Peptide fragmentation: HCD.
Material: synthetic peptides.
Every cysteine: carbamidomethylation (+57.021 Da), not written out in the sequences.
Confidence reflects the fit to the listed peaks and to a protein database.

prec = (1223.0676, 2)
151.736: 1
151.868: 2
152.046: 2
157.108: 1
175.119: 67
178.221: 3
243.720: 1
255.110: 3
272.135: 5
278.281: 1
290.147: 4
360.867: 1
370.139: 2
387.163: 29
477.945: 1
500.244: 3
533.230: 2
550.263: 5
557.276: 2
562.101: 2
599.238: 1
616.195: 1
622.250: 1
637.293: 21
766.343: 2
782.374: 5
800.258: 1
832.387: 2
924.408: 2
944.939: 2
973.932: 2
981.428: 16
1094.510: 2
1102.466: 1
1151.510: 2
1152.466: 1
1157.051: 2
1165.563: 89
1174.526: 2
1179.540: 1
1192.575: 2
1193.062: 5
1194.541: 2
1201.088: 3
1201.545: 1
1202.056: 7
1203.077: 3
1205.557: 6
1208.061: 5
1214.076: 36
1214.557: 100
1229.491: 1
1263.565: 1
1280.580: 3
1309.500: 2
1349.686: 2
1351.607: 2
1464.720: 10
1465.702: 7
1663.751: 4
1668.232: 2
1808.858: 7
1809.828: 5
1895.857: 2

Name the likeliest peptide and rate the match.
1. DRDLGPQPSQAGLEGASESPYDR: 99%

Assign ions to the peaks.
175.119 is y1, 290.147 is y2, 550.263 is y4, 637.293 is y5, 766.343 is y6, 924.408 is y8, 981.428 is y9, 1280.580 is y12, 1351.607 is y13, 1663.751 is y16, 832.387 is y16^2, 944.939 is y18^2, 272.135 is b2, 387.163 is b3, 500.244 is b4, 557.276 is b5, 782.374 is b7, 1094.510 is b10, 1165.563 is b11, 1464.720 is b14, 1808.858 is b18, 1895.857 is b19, 157.108 is y1-18, 533.230 is y4-17, 1263.565 is y12-17, 1157.051 is y22-17^2, 255.110 is b2-17, 370.139 is b3-17, 1205.557 is b12-17, 1214.076 is precursor-18^2, 1214.557 is precursor-17^2

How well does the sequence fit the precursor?
The calculated m/z equals 1223.0675; accordingly, the error equals +0.1 ppm.

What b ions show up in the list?
b2, b3, b4, b5, b7, b10, b11, b14, b18 and b19.

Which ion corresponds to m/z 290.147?
m/z 290.147 is assigned as y2, that is, the last 2 residues (DR), charge 1+.

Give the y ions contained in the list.
y1, y2, y4, y5, y6, y8, y9, y12, y13, y16 and y18.